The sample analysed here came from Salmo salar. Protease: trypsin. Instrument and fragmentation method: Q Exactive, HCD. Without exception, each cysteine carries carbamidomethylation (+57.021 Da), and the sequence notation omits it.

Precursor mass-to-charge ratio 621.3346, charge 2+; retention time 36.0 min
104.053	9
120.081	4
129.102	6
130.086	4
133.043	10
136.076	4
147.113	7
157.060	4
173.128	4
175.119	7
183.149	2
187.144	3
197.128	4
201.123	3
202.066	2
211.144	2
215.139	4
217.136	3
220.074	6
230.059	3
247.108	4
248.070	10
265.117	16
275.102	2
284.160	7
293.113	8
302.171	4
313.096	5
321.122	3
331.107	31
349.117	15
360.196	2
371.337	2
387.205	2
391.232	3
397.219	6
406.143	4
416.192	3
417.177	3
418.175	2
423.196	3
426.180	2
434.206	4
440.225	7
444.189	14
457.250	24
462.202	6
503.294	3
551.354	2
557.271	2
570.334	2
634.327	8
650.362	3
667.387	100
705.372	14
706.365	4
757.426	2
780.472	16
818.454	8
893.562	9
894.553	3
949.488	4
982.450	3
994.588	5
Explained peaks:
175.12	y(1)
360.20	y(4)
457.25	y(5)
570.33	y(6)
667.39	y(7)
780.47	y(8)
893.56	y(9)
248.07	b(2)
349.12	b(3)
462.20	b(4)
440.23	y(5)-17
650.36	y(7)-17
230.06	b(2)-18
331.11	b(3)-18
444.19	b(4)-18
557.27	b(5)-18
133.04	a(1)
220.07	a(2)
321.12	a(3)
434.21	a(4)
183.15	int. LP-28
187.14	int. TL-28
197.13	int. TL-18
211.14	int. LP
215.14	int. TL
284.16	int. STL-18
302.17	int. STL
Best match: CSTLLPIPGAGR
Reliability: confident, 99%
Runners-up: nothing close
PTMs: only the fixed ones | Formula: C53H92N16O16S | Backbone bonds with an ion: 8 of 11 | Protein: Complement component C8 alpha chain (c8a, A0A1S3LZ65) | Position in protein: 172-183 | Species: Salmo salar | Precursor neutral mass: 1240.655 Da
Further peaks fit a co-eluting peptide: EYMIAMQSLR, 2+, precursor 621.30. Ions: b(2) 293.11, y(4) 503.29, y(6) 705.37, y(7) 818.45, y(8) 949.49